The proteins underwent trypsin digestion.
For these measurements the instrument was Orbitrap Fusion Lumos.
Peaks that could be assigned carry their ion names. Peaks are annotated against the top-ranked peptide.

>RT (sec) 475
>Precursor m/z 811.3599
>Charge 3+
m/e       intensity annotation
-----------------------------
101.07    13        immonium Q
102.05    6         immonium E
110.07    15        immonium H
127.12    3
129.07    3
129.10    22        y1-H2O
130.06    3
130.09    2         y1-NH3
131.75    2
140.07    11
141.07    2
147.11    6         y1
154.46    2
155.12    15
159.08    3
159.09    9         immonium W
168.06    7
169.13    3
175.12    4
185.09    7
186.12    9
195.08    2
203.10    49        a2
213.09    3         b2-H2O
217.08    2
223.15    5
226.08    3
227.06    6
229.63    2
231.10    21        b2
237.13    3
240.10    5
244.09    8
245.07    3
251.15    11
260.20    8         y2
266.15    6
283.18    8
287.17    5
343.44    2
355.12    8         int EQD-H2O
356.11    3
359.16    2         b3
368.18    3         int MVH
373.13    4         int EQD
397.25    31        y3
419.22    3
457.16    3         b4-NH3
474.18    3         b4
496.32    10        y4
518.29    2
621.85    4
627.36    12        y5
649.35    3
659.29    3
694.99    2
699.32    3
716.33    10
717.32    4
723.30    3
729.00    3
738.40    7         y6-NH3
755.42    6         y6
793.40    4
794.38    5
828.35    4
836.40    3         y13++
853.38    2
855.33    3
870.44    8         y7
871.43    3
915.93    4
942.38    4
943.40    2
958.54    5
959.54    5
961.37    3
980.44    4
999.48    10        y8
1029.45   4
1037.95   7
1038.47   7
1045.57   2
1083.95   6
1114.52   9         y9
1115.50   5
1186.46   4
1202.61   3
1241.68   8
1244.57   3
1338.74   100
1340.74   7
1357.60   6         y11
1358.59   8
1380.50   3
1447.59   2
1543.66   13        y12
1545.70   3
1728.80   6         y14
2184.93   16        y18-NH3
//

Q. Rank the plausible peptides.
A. TEQDETGKWNEDEDQMVHLK (prob. 0.99)

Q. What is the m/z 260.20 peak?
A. mz=260.20; ion=y2; description=the last 2 residues (LK), charge 1+

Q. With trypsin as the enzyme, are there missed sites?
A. The number of missed sites is 1: after K8.

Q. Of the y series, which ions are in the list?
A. y1, y2, y3, y4, y5, y6, y7, y8, y9, y11, y12, y13 and y14.

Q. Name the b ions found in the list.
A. b2, b3 and b4.